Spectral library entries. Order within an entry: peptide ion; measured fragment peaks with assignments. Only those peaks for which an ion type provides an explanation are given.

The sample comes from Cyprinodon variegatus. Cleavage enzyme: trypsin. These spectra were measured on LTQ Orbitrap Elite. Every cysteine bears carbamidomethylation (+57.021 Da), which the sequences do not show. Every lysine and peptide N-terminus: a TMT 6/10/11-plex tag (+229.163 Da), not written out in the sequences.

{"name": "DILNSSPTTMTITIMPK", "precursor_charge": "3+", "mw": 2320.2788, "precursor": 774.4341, "mz": [230.170,345.196,376.275,458.281,473.329,571.363,604.370,685.409,772.439,831.471,841.459,859.471], "intensity": [45,13,22,21,100,29,21,18,27,18,18,55], "label": ["whole tag","b1","y1","b2","y2","b3","y3","b4","b5","a6","b6-H2O","b6"]}
Confidence: firm

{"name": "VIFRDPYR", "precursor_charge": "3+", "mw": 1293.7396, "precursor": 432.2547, "mz": [112.087,120.081,136.076,175.119,230.170,301.244,321.156,329.238,418.208,435.235,442.323,745.492,836.408,860.520,949.489], "intensity": [8,34,12,47,100,12,10,41,15,91,33,12,19,46,11], "label": ["R-NH3 immonium","F immonium","Y immonium","y1","whole tag","a1","y2-NH3","b1","y3-NH3","y3","b2","b4","y6-NH3","b5","y7-NH3"]}
Confidence: firm

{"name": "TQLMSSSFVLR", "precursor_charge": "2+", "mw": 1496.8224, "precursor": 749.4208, "mz": [120.081,158.093,175.119,230.170,303.223,331.219,459.276,572.359,703.404,877.469,946.483,964.490,1039.569], "intensity": [32,14,64,100,17,15,22,26,10,11,15,27,11], "label": ["F immonium","y1-NH3","y1","whole tag","a1","b1","b2","b3","b4","b6","b7-H2O","b7","y9"]}
Confidence: firm

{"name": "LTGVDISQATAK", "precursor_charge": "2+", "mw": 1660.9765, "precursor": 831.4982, "mz": [230.170,315.259,343.254,373.171,376.276,416.307,444.302,447.313,501.324,548.359,572.396,600.392,619.399,715.418,747.455,828.504,834.487,915.535,947.577,1015.591,1043.594,1062.596,1114.631,1215.669,1661.988], "intensity": [100,24,23,9,24,3,9,16,20,17,9,9,11,59,8,12,16,11,6,3,8,3,6,3,21], "label": ["whole tag","a1","b1","TGVD internal","y1","a2","b2","y2","b3","y3","a4","b4","y4","b5","y5","b6","y6","b7","y7","a8","b8","y8","b9","b10","precursor"]}
Confidence: firm